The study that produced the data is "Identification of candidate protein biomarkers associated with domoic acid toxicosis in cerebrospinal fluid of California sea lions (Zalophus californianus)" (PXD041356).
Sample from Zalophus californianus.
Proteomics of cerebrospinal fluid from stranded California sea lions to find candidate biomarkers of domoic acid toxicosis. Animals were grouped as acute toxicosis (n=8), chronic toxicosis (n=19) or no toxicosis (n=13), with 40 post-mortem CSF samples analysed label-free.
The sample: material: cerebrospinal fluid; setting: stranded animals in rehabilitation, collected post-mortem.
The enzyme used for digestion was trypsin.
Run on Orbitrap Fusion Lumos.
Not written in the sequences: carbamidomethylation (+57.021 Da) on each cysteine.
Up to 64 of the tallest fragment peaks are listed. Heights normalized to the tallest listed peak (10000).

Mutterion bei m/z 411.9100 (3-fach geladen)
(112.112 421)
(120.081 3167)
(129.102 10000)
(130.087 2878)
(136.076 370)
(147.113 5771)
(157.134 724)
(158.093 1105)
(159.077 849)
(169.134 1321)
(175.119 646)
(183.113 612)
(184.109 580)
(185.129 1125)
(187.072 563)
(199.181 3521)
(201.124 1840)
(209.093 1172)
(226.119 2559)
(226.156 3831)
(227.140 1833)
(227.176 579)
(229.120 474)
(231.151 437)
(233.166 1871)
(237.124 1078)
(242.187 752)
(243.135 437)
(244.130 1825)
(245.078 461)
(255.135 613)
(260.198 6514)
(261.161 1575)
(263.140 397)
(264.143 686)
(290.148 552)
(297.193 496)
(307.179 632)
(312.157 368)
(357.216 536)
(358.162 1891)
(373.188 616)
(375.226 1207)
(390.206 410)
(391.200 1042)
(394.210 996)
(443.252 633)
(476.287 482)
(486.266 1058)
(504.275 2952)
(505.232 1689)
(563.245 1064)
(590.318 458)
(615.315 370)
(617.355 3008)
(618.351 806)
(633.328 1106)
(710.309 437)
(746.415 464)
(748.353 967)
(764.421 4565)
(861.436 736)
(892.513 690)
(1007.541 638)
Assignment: LLDKFLEDIK, 99%
Chemical formula: C58H96N12O17
Calculated monoisotopic mass: 1232.7016 Da
Precursor error: +5.3 ppm
Bond coverage: 7 of 9
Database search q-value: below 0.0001
Taxon: Zalophus californianus
Order not fixed by the main ion series: F5-L6
Explained peaks:
ion	m/z
Imm-F	120.081
y1-H2O	129.102
y1-NH3	130.087
y1	147.113
a2	199.181
internal LD-CO	201.124
b4-NH3^2+	227.140
b2	227.176
internal LD	229.120
internal FL-CO	233.166
y2-H2O	242.187
internal LE	243.135
internal DK	244.130
internal ED	245.078
y2	260.198
internal FL	261.161
y3-H2O	357.216
internal LED	358.162
y3	375.226
internal FLE	390.206
internal DKF	391.200
y4	504.275
internal FLED	505.232
y6-H2O	746.415
y6	764.421
y7	892.513
y8	1007.541